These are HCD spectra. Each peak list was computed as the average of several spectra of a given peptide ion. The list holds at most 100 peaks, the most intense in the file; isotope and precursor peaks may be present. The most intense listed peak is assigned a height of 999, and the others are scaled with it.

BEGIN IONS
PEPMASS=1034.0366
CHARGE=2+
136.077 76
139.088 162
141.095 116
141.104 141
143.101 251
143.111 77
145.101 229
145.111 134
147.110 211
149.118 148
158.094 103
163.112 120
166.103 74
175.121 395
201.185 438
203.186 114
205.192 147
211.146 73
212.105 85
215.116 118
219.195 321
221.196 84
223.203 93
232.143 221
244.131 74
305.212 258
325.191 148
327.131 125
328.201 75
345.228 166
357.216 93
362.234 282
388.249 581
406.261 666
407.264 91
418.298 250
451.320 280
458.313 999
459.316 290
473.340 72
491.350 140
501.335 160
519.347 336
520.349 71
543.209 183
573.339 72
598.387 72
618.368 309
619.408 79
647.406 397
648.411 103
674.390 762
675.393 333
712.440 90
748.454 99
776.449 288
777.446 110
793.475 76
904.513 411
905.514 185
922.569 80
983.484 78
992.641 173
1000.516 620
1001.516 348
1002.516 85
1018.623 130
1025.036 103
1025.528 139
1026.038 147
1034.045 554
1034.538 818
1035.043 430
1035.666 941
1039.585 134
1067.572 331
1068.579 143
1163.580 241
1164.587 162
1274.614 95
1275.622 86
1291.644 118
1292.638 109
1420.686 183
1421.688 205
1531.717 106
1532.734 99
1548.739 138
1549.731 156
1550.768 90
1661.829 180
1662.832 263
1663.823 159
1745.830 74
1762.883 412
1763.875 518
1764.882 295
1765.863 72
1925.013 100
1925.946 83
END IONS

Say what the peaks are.
imm. Y = 136.077; y1-NH3 = 158.094; y1 = 175.121; int PN = 212.105; y2-NH3 = 215.116; y2 = 232.143; whole tag = 305.212; int PND = 327.131; y3-NH3 = 328.201; y3 = 345.228; b1 = 406.261; b1 iso1 = 407.264; y4 = 458.313; y4 iso1 = 459.316; a2 = 491.350; b2-H2O = 501.335; b2 = 519.347; b2 iso1 = 520.349; int PNDTD = 543.209; y5 = 573.339; a3 = 619.408; b3 = 647.406; b3 iso1 = 648.411; y6 = 674.390; y6 iso1 = 675.393; a4 = 748.454; b4 = 776.449; b4 iso1 = 777.446; b5 = 904.513; b5 iso1 = 905.514; y9-NH3 = 983.484; y9 = 1000.516; y9 iso1 = 1001.516; y9 iso2 = 1002.516; parent-H2O 2+ = 1025.036; parent-H2O 2+ iso1 = 1025.528; parent-H2O 2+ iso2 = 1026.038; parent 2+ = 1034.045; parent 2+ iso1 = 1034.538; parent 2+ iso2 = 1035.043; a6 = 1039.585; b6 = 1067.572; b6 iso1 = 1068.579; y10 = 1163.580; y10 iso1 = 1164.587; y11-NH3 = 1274.614; y11-NH3 iso1 = 1275.622; y11 = 1291.644; y11 iso1 = 1292.638; y12 = 1420.686; y12 iso1 = 1421.688; y13-NH3 = 1531.717; y13-NH3 iso1 = 1532.734; y13 = 1548.739; y13 iso1 = 1549.731; y14 = 1661.829; y14 iso1 = 1662.832; y14 iso2 = 1663.823

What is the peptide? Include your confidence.
[iTRAQ8plex]-TLQEQYPNDTDLLGR - 99%